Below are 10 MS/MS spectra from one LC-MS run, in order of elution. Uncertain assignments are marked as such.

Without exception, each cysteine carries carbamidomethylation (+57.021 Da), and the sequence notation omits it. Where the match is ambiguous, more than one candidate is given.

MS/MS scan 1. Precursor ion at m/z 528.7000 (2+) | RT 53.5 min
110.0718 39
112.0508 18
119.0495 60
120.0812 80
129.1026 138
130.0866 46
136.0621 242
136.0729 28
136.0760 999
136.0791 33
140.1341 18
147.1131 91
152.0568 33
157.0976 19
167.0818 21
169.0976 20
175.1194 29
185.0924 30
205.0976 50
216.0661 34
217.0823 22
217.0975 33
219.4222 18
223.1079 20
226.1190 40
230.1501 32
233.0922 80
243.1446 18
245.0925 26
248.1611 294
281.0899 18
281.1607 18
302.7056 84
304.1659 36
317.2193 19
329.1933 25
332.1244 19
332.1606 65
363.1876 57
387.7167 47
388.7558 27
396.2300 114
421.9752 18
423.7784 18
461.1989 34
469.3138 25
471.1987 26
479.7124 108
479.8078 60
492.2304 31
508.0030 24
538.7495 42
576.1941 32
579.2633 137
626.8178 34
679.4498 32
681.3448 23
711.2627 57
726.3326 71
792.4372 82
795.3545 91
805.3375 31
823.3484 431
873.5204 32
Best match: YS(ph)FSEDTK
Confidence: 99%
Monoisotopic mass: 1055.3849 Da
Precursor mass error: +0.5 ppm
Cleavages seen: 6 of 7
Protein's organism: Homo sapiens
Order not shown by the fragments: Y1-S2
Fragment assignments:
- 120.0812: F immonium
- 129.1026: y1-H2O
- 130.0866: y1-NH3
- 136.0760: Y immonium
- 147.1131: y1
- 217.0823: internal SE
- 230.1501: y2-H2O
- 233.0922: b2-H3PO4
- 248.1611: y2
- 363.1876: y3
- 479.7124: p-H3PO4^2+
- 492.2304: y4
- 579.2633: y5
- 711.2627: b6-H3PO4
- 726.3326: y6
- 795.3545: y7-H3PO4

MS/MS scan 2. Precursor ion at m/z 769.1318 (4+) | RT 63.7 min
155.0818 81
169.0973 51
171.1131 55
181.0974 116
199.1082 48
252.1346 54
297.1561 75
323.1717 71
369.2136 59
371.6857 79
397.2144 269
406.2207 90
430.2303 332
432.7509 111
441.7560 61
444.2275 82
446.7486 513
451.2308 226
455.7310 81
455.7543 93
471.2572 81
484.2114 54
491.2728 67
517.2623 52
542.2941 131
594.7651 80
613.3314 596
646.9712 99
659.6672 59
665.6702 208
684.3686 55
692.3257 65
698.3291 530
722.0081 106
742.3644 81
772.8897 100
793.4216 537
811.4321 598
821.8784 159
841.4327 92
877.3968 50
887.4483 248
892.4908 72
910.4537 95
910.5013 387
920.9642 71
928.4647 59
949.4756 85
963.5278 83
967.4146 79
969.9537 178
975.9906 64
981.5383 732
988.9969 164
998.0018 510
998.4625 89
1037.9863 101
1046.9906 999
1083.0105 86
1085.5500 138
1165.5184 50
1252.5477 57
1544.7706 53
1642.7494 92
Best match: KAEAAAAPTVAPGPAQPGHVS(ph)PTPATTSPGEK
Confidence: 90%
Monoisotopic mass: 3072.4917 Da
Precursor mass error: +2.1 ppm
Cleavages seen: 15 of 31
Protein's organism: Homo sapiens
Order not shown by the fragments: K1-A5, P8-T9, P14-Q16, P17-G18, H19-V20, P22-T23, P24-T27, P29-K32
Fragment assignments:
- 155.0818: internal PG
- 169.0973: internal AP
- 171.1131: internal VA
- 181.0974: internal PT-H2O
- 199.1082: internal PT
- 252.1346: internal PGP
- 297.1561: internal PAQ
- 323.1717: internal APGP
- 369.2136: internal APTV
- 397.2144: b9-H2O^2+
- 406.2207: b9^2+
- 430.2303: y4
- 444.2275: y9^2+
- 446.7486: b10-H2O^2+
- 451.2308: internal PGPAQ
- 455.7543: b10^2+
- 471.2572: b5
- 491.2728: b11^2+
- 517.2623: y5
- 542.2941: b6
- 613.3314: b7
- 646.9712: y19^3+
- 698.3291: y21^3+
- 722.0081: y22^3+
- 772.8897: y16-H3PO4^2+
- 793.4216: b18^2+
- 811.4321: b9
- 821.8784: y16^2+
- 877.3968: y17-NH3^2+
- 887.4483: y9
- 892.4908: b10-H2O
- 910.5013: b10
- 920.9642: y19-H3PO4^2+
- 949.4756: y20-H3PO4^2+
- 963.5278: b11-H2O
- 969.9537: y19^2+
- 981.5383: b11
- 998.0018: y21-H3PO4^2+
- 998.4625: y20^2+
- 1037.9863: y21-H2O^2+
- 1046.9906: y21^2+
- 1085.5500: y11
- 1252.5477: y12
- 1544.7706: y16-H3PO4
- 1642.7494: y16

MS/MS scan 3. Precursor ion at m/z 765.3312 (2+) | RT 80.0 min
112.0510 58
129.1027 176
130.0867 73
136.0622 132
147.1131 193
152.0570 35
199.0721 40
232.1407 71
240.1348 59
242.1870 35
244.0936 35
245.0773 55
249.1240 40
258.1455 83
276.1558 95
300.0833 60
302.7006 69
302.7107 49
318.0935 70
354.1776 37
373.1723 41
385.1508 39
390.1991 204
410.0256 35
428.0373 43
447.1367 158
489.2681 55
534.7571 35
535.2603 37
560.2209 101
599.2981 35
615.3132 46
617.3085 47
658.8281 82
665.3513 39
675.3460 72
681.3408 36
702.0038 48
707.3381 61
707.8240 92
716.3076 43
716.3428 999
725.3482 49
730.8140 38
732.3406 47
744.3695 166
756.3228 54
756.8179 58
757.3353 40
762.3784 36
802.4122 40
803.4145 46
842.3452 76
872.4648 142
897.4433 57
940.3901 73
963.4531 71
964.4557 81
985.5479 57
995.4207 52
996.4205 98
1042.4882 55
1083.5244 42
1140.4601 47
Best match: DSDELKS(ph)WVNEK
Confidence: 99%
Monoisotopic mass: 1528.6447 Da
Precursor mass error: +2.1 ppm
Cleavages seen: 10 of 11
Protein's organism: Homo sapiens
Order not shown by the fragments: S2-D3
Fragment assignments:
- 129.1027: y1-H2O
- 130.0867: y1-NH3
- 147.1131: y1
- 242.1870: internal LK
- 244.0936: internal NE
- 245.0773: internal DE
- 258.1455: y2-H2O
- 276.1558: y2
- 300.0833: b3-H2O
- 318.0935: b3
- 373.1723: y3-NH3
- 390.1991: y3
- 447.1367: b4
- 489.2681: y4
- 560.2209: b5
- 615.3132: y10-H3PO4^2+
- 658.8281: y11-H3PO4^2+
- 675.3460: y5
- 707.8240: y11^2+
- 716.3428: p-H3PO4^2+
- 744.3695: y6-H3PO4
- 756.3228: p-H2O^2+
- 756.8179: p-NH3^2+
- 757.3353: b7-H3PO4
- 842.3452: y6
- 872.4648: y7-H3PO4
- 985.5479: y8-H3PO4
- 1042.4882: b9-H3PO4
- 1083.5244: y8
- 1140.4601: b9

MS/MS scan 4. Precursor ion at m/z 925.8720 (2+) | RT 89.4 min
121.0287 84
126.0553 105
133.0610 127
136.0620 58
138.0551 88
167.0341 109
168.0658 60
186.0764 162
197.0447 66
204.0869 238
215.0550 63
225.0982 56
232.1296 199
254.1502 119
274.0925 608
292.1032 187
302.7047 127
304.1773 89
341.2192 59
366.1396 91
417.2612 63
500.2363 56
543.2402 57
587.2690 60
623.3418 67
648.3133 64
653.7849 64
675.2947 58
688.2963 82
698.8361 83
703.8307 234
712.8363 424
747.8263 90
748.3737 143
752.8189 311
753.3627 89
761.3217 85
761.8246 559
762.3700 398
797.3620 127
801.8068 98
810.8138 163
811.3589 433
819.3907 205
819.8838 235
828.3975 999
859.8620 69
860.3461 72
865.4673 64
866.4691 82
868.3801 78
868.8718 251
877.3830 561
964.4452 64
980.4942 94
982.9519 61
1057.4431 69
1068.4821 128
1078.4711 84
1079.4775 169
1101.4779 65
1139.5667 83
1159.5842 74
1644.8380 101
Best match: FRIS(ph)HELDSAS(ph)SEVN
Confidence: 35%
Also possible: FRIS(ph)HELDS(ph)ASSEVN, probability 30%; FRIS(ph)HELDSASS(ph)EVN, probability 25%
Too few site-determining ions to place the modification firmly.
Protein's organism: Homo sapiens
Fragment assignments (top candidate):
- 133.0610: y1
- 232.1296: y2
- 304.1773: b2
- 417.2612: b3
- 623.3418: b5-H3PO4
- 675.2947: y7-H3PO4
- 761.3217: b13-H3PO4^2+
- 865.4673: b7-H3PO4
- 980.4942: b8-H3PO4
- 1078.4711: b8

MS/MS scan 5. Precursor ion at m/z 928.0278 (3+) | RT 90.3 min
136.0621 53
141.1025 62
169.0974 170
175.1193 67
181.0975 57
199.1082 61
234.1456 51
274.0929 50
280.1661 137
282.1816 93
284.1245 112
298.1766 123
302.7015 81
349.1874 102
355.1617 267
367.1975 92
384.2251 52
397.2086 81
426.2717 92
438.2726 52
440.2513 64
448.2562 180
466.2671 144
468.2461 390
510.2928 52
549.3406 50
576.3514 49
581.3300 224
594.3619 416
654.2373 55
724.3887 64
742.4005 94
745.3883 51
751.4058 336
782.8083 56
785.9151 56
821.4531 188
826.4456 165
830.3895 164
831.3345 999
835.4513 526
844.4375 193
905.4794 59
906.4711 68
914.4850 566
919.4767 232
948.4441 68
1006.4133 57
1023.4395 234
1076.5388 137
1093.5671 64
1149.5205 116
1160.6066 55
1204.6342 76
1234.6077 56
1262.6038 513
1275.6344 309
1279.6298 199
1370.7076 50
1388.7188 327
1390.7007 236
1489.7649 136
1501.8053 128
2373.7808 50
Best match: GS(ph)EPDDAQLQPPEDDDMNEDTVER
Confidence: 60%
Fragment assignments:
- 175.1193: y1
- 654.2373: b7-H3PO4
- 782.8083: y13^2+
- 831.3345: y14^2+
- 1023.4395: b10-H3PO4

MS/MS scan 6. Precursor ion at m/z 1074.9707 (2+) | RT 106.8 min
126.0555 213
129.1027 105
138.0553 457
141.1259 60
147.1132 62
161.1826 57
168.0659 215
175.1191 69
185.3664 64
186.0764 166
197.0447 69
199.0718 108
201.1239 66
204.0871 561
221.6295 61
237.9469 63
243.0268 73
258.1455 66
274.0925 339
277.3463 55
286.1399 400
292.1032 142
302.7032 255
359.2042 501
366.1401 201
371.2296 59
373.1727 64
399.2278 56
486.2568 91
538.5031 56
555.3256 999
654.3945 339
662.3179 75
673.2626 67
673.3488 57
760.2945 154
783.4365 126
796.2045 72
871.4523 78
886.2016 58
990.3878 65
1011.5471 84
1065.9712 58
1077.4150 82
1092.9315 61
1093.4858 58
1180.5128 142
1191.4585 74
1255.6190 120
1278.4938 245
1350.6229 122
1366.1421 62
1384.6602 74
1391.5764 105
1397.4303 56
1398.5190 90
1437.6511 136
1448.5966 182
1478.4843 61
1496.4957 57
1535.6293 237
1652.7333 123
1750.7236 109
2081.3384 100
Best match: GDIISQSGLSNSTESLDS(ph)MK
Confidence: 95%
Monoisotopic mass: 2147.9294 Da
Precursor mass error: -1.2 ppm
Cleavages seen: 13 of 19
Protein's organism: Homo sapiens
Order not shown by the fragments: G1-I3, T13-E14, L16-M19
Fragment assignments:
- 129.1027: y1-H2O
- 147.1132: y1
- 258.1455: a3
- 286.1399: b3
- 371.2296: a4
- 399.2278: b4
- 486.2568: b5
- 662.3179: y6-H3PO4
- 673.2626: y5
- 760.2945: y6
- 871.4523: b9
- 990.3878: y8
- 1065.9712: p-H2O^2+
- 1077.4150: y9
- 1093.4858: y10-H3PO4
- 1180.5128: y11-H3PO4
- 1191.4585: y10
- 1278.4938: y11
- 1350.6229: y13-H3PO4
- 1391.5764: y12
- 1437.6511: y14-H3PO4
- 1448.5966: y13
- 1535.6293: y14
- 1652.7333: y16-H3PO4
- 1750.7236: y16

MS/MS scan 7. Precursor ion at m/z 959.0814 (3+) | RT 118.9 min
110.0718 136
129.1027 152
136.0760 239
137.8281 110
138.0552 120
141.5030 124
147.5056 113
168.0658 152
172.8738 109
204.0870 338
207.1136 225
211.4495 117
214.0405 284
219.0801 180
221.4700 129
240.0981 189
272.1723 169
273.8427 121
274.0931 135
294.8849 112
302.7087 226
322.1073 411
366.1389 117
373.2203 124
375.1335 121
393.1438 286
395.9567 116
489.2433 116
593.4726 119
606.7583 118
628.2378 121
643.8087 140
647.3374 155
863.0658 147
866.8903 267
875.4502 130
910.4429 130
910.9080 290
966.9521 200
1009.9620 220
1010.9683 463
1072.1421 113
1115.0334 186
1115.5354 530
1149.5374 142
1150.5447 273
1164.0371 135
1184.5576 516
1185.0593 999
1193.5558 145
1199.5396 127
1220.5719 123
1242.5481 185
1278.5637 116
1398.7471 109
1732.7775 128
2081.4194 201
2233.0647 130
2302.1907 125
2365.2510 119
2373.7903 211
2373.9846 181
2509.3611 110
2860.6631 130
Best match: SSM(ox)ASS(ph)PISSISADSFYADIDHHTPR
Confidence: 85%
Monoisotopic mass: 2874.2168 Da
Precursor mass error: +1.9 ppm
Cleavages seen: 8 of 25
Protein's organism: Homo sapiens
Order not shown by the fragments: S1-M3, S5-S6, P7-I8, S9-D19, I20-D21, P25-R26
Fragment assignments:
- 110.0718: H immonium
- 136.0760: Y immonium
- 272.1723: y2
- 322.1073: b3
- 373.2203: y3
- 375.1335: b4-H2O
- 393.1438: b4
- 647.3374: y5
- 875.4502: y7
- 1009.9620: y18^2+
- 1115.0334: y20^2+
- 1149.5374: y21-H3PO4^2+

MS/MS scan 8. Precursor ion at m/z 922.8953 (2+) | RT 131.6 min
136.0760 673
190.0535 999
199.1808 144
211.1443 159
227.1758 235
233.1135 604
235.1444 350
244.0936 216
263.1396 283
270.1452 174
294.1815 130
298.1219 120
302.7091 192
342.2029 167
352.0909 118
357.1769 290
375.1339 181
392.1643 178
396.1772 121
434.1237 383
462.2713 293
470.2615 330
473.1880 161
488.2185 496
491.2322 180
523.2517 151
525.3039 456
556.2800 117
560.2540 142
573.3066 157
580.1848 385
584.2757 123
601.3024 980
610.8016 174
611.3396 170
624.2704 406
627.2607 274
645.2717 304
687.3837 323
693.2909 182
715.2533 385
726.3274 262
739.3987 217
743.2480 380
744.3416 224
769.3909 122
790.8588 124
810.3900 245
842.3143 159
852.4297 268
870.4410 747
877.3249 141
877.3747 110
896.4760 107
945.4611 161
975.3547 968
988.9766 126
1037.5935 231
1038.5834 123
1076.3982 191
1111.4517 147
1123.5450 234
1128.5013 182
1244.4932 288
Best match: ILDQMPATPSS(ph)PMYVD
Confidence: 90%
Also possible: ILDQMPATPS(ph)SPMYVD, probability 5%
Too few site-determining ions to place the modification firmly.
Monoisotopic mass: 1843.7773 Da
Precursor mass error: -0.7 ppm
Cleavages seen: 9 of 15
Protein's organism: Homo sapiens
Order not shown by the fragments: P6-A7, P9-S11, P12-M13, V15-D16
Fragment assignments (top candidate):
- 136.0760: Y immonium
- 199.1808: a2
- 227.1758: b2
- 233.1135: y2
- 270.1452: internal PAT
- 342.2029: b3
- 352.0909: internal PSS(ph)
- 357.1769: internal LDQ
- 375.1339: internal DQM
- 392.1643: internal PMY
- 396.1772: y3
- 470.2615: b4
- 488.2185: internal LDQM
- 491.2322: internal PMYV
- 573.3066: a5
- 580.1848: internal PSS(ph)PM
- 584.2757: b5-NH3
- 601.3024: b5
- 624.2704: y5
- 693.2909: y6-H3PO4
- 743.2480: internal PSS(ph)PMY
- 769.3909: b7
- 852.4297: b8-H2O
- 870.4410: b8
- 877.3747: y8-H3PO4
- 975.3547: y8
- 1076.3982: y9
- 1123.5450: b11-H3PO4
- 1244.4932: y11

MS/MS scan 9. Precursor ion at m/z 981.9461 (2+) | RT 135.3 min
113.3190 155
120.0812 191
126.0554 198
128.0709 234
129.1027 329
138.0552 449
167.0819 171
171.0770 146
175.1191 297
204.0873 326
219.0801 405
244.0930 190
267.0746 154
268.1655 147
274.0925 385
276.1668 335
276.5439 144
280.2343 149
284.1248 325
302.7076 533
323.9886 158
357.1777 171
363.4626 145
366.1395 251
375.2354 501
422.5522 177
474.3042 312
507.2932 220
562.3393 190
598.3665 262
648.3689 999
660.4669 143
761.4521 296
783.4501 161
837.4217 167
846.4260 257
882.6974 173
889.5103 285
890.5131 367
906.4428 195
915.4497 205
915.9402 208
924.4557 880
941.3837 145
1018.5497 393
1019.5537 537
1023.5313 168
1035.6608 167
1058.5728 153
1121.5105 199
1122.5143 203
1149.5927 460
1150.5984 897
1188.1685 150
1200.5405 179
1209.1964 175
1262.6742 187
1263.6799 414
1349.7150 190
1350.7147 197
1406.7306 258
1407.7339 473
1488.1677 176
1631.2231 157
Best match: S(ph)SSSQGSLMEQISSVVTR
Confidence: 30%
Also possible: SSSS(ph)QGSLMEQISSVVTR, probability 25%; SSS(ph)SQGSLMEQISSVVTR, probability 25%; SS(ph)SSQGSLMEQISSVVTR, probability 15%
Too few site-determining ions to place the modification firmly.
Protein's organism: Homo sapiens
Fragment assignments (top candidate):
- 175.1191: y1
- 244.0930: b3-H3PO4
- 276.1668: y2
- 375.2354: y3
- 474.3042: y4
- 648.3689: y6
- 761.4521: y7
- 889.5103: y8
- 1018.5497: y9
- 1149.5927: y10
- 1262.6742: y11
- 1349.7150: y12
- 1350.7147: y12 isotope
- 1406.7306: y13

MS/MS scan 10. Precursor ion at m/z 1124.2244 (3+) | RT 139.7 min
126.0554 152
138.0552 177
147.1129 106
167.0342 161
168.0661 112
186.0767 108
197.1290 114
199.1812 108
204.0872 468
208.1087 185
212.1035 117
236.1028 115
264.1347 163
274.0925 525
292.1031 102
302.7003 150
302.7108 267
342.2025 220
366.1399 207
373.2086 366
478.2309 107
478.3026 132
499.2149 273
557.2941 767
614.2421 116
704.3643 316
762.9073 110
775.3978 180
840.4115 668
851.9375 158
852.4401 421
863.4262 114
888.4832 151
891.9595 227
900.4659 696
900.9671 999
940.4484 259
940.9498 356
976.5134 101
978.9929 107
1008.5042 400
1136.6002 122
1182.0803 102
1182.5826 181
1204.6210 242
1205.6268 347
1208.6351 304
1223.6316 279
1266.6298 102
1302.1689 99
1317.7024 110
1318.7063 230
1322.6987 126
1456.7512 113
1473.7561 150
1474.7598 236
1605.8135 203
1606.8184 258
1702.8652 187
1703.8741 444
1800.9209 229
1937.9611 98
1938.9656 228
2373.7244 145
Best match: ILDPNTGEPAPVLSS(ph)PPPADVSTFLAFPSPEK
Confidence: 75%
Also possible: ILDPNTGEPAPVLS(ph)SPPPADVSTFLAFPSPEK, probability 20%
Too few site-determining ions to place the modification firmly.
Protein's organism: Homo sapiens
Fragment assignments (top candidate):
- 147.1129: y1
- 197.1290: internal PV
- 199.1812: a2
- 212.1035: internal PN
- 342.2025: b3
- 373.2086: y3
- 478.2309: internal PPPAD
- 478.3026: internal PAPVL
- 499.2149: internal PNTGE
- 557.2941: y5
- 704.3643: y6
- 775.3978: y7
- 840.4115: b8
- 851.9375: y16^2+
- 888.4832: y8
- 891.9595: y17-NH3^2+
- 900.4659: y17^2+
- 900.9671: y17^2+ isotope
- 1008.5042: b10
- 1136.6002: y10
- 1182.0803: y22^2+
- 1182.5826: y22^2+ isotope
- 1204.6210: b12
- 1205.6268: y11-H2O
- 1223.6316: y11
- 1317.7024: b13
- 1322.6987: y12
- 1473.7561: b15-H3PO4
- 1474.7598: b15-H3PO4 isotope
- 1605.8135: y15
- 1606.8184: y15 isotope
- 1702.8652: y16

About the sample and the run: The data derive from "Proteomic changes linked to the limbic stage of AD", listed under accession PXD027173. The biological material was derived from Homo sapiens. The proteins were cleaved with trypsin. Acquisition details: instrument Q Exactive HF, fragmentation HCD.